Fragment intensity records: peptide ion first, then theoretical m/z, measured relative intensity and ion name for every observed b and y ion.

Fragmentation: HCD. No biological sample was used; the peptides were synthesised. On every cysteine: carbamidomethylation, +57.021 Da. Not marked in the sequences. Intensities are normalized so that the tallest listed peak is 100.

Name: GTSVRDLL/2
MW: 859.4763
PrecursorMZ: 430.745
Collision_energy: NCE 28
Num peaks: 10
132.102 21 y1
159.076 16 b2
245.186 1 y2
351.711 5 y6++
501.278 2 b5
516.314 16 y4
615.382 18 y5
616.305 11 b6
702.414 100 y6
729.389 19 b7

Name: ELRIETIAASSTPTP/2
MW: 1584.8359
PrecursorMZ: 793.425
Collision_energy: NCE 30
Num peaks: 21
116.071 53 y1
217.118 35 y2
314.171 98 y3
415.219 10 y4
428.250 15 b7++
463.769 60 b8++
499.287 35 b9++
512.319 8 b4
542.803 14 b10++
589.283 2 y6
641.362 10 b5
660.320 3 y7
735.894 7 b14++
742.409 12 b6
855.493 34 b7
926.531 36 b8
997.568 31 b9
1084.600 21 b10
1171.632 19 b11
1272.679 100 b12
1470.780 14 b14

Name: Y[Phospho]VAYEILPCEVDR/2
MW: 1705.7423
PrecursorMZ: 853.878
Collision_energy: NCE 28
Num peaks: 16
175.119 7 y1
290.146 2 y2
343.105 28 b2
388.174 1 y6++
389.214 3 y3
414.142 28 b3
577.206 5 b4
706.248 10 b5
775.340 100 y6
819.332 10 b6
888.424 42 y7
932.417 3 b7
1001.508 25 y8
1130.551 30 y9
1293.614 17 y10
1364.651 11 y11

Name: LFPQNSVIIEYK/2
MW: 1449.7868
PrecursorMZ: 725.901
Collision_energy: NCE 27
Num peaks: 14
147.113 2 y1
261.160 4 b2
310.176 5 y2
439.219 2 y3
547.298 1 y9++
552.303 3 y4
595.824 100 y10++
665.387 2 y5
669.359 5 y11++
764.455 1 y6
851.487 2 y7
965.530 10 y8
1093.589 3 y9
1190.642 18 y10

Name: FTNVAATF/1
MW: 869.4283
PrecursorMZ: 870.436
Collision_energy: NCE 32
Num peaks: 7
249.123 34 b2
267.134 19 y2
363.166 100 b3
462.235 54 b4
533.272 30 b5
604.309 20 b6
705.357 12 b7

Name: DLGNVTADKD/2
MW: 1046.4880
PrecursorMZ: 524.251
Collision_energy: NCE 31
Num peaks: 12
134.045 12 y1
229.118 47 b2
262.140 30 y2
286.140 8 b3
377.167 19 y3
400.183 13 b4
448.204 23 y4
499.251 11 b5
549.251 62 y5
648.320 19 y6
762.363 14 y7
819.384 100 y8

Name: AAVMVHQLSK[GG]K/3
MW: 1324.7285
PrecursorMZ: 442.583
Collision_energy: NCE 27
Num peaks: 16
143.081 25 b2
147.113 5 y1
242.150 7 b3
389.251 3 y2
427.746 44 y6++
476.283 10 y3
477.280 34 y7++
542.800 68 y8++
589.367 11 y4
592.334 100 y9++
609.318 2 b6
627.853 29 y10++
717.425 13 y5
854.484 12 y6
953.553 5 y7
1084.593 1 y8

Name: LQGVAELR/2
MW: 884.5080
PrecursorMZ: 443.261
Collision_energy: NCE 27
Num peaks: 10
175.119 3 y1
242.150 21 b2
288.203 11 y2
299.171 5 b3
386.719 3 y7++
417.246 5 y3
488.283 16 y4
587.351 5 y5
644.373 100 y6
772.431 7 y7

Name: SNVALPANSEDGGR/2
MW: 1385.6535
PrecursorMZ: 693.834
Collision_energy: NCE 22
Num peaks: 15
202.082 9 b2
289.162 2 y3
301.151 14 b3
372.188 26 b4
404.189 2 y4
451.702 5 y9++
485.272 38 b5
508.244 5 y10++
593.297 3 y12++
620.263 1 y6
734.306 2 y7
805.344 2 y8
902.396 100 y9
1015.480 11 y10
1086.517 11 y11